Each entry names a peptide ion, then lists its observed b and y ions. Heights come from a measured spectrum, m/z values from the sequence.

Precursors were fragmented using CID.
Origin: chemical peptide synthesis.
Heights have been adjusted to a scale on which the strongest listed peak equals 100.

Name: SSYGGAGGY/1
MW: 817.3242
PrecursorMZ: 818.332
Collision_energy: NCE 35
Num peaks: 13
239.1026 1 y2
296.1241 5 y3
338.1347 1 b3
367.1612 9 y4
395.1561 1 b4
424.1827 20 y5
452.1776 4 b5
481.2041 53 y6
523.2147 27 b6
580.2361 16 b7
637.2576 23 b8
644.2675 100 y7
731.2995 4 y8

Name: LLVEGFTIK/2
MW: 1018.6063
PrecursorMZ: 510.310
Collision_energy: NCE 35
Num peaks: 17
147.1128 1 y1
227.1754 32 b2
260.1969 1 y2
283.1708 1 y5 2+
326.2438 7 b3
347.6921 1 y6 2+
361.2445 2 y3
397.2263 11 y7 2+
453.7684 2 y8 2+
455.2864 7 b4
565.3344 16 y5
659.3763 1 b6
694.3770 29 y6
760.4240 1 b7
793.4454 100 y7
873.5081 1 b8
906.5295 4 y8

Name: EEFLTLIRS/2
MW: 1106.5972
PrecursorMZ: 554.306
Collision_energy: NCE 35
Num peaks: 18
259.0925 8 b2
262.1510 56 y2
295.1870 1 y5 2+
351.7291 1 y6 2+
375.2350 62 y3
406.1609 8 b3
425.2633 7 y7 2+
488.3191 73 y4
501.7846 85 b8 2+
519.2449 10 b4
589.3668 100 y5
620.2926 6 b5
702.4509 22 y6
733.3767 8 b6
846.4608 10 b7
849.5193 24 y7
978.5618 1 y8
1002.5618 1 b8